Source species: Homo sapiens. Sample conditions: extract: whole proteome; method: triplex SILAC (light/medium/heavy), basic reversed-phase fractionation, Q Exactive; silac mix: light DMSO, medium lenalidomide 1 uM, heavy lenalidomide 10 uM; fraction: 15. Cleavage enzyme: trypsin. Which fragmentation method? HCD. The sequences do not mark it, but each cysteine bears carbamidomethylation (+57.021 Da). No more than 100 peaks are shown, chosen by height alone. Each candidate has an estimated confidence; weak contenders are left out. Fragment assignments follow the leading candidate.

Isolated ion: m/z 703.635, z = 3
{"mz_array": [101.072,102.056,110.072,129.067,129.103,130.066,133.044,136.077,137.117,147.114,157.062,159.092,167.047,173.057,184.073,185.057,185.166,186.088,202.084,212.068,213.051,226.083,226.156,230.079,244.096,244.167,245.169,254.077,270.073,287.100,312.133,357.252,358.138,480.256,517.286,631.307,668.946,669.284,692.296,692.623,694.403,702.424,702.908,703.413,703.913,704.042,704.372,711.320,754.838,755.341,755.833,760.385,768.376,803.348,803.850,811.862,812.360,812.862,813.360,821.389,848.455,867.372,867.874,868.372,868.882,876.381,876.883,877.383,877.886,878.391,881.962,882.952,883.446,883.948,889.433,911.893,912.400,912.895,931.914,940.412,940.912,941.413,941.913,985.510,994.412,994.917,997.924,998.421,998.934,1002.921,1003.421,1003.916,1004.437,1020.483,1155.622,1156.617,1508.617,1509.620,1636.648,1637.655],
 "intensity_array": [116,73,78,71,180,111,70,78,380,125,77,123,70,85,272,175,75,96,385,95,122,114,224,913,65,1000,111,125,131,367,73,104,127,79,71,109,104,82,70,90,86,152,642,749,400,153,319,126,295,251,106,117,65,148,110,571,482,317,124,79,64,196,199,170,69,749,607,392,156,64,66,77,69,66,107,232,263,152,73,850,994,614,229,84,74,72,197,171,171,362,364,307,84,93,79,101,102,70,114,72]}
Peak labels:
147.114,y1 +K
244.167,y2 +P
357.252,y3 +L
517.286,y4 +C
760.385,y6 +GW
631.307,y10^2+
711.320,y11^2+ +C
754.838,y12^2+ +S
811.862,y13^2+ +N
876.381,y14^2+ +E
911.893,y15^2+ +A
940.412,y16^2+ +G
997.924,y17^2+ +D
230.079,b2 +ND
287.100,b3 +G
358.138,b4 +A
129.103,y1-H2O
226.156,y2-H2O
803.348,y13-NH3^2+
867.372,y14-H2O^2+
212.068,b2-H2O
213.051,b2-NH3
270.073,b3-NH3
202.084,a2
101.072,internal GA-CO
129.067,internal GA
173.057,internal DG
226.083,internal EN-H2O
244.096,internal EN
102.056,imm E
133.044,imm C(cam)
159.092,imm W
245.169,y2 iso1
755.341,y12^2+ iso1
803.850,y13-NH3^2+ iso1
812.360,y13^2+ iso1
812.862,y13^2+ iso2
813.360,y13^2+ iso3
867.874,y14-H2O^2+ iso1
868.372,y14-H2O^2+ iso2
876.883,y14^2+ iso1
877.383,y14^2+ iso2
877.886,y14^2+ iso3
912.400,y15^2+ iso1
912.895,y15^2+ iso2
940.912,y16^2+ iso1
941.413,y16^2+ iso2
941.913,y16^2+ iso3
998.421,y17^2+ iso1
Top hit: NDGAENSCTERDGWCLPK (prob. 99%)
Modified residues: only the fixed ones
Theoretical neutral mass: 2107.8688 Da
Explained intensity: 64%
Source protein: General transcription factor 3C polypeptide 5 (GTF3C5, Q9Y5Q8)
Protein's organism: Homo sapiens
Observed mass: 2107.883 Da
Stretches of unproven order: T9-D12, G13-W14